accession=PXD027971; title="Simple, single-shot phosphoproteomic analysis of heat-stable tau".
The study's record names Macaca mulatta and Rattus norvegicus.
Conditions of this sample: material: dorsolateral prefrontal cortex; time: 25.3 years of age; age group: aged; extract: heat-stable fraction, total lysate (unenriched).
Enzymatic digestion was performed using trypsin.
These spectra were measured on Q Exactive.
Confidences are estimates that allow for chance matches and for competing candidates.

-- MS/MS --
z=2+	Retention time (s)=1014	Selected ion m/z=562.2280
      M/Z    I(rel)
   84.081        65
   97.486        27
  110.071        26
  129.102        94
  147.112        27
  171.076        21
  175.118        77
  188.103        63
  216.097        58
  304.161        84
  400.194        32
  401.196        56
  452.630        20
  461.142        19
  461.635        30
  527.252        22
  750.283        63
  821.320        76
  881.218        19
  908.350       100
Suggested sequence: NTSASDEDER
Confidence: secure
Precursor mass error: -1.0 ppm | Share of listed intensity explained: 53% | Stretches of unproven order: N1-T2, S5-D8
Explained peaks: 175.118: y1, 188.103: a2, 216.097: b2, 304.161: y2, 750.283: y6, 821.320: y7, 908.350: y8